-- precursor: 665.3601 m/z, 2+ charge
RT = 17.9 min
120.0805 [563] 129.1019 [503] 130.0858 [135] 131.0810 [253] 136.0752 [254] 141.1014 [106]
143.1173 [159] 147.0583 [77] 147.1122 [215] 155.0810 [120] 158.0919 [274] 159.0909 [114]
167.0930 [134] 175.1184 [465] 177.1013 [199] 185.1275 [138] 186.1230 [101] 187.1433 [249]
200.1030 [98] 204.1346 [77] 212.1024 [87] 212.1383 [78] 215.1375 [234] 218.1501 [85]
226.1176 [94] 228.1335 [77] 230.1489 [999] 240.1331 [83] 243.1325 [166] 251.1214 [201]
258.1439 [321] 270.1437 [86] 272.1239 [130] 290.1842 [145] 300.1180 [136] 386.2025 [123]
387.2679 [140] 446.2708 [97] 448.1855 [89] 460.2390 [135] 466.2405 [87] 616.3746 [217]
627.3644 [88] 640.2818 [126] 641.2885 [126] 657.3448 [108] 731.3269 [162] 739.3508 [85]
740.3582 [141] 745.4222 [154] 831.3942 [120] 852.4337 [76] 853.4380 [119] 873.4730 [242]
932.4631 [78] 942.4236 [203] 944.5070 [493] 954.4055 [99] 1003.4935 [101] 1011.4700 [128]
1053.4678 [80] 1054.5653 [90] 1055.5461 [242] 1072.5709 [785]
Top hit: [Carbamidomethyl]-TVQAQEGLASLR
Estimated confidence: uncertain, 45%
Observed mass: 1328.706 Da
Annotation:
230.1489 → a2
1072.5709 → y10
944.5070 → y9
175.1184 → y1
258.1439 → b2
158.0919 → y1-NH3
131.0810 → a1
873.4730 → y8
1055.5461 → y10-NH3
616.3746 → y6
745.4222 → y7
185.1275 → internal LA
386.2025 → b3
200.1030 → internal QA
446.2708 → y4
1054.5653 → y10-H2O
240.1331 → b2-H2O
228.1335 → internal VQ

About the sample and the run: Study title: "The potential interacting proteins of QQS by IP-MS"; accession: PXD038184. Taxonomy: Arabidopsis thaliana. Sample details: material: anthers; time: flower stage 12-15; extract: immunoprecipitate. Digestion of the proteins employed trypsin. The fragmentation method was HCD, and the measurements were made on LTQ.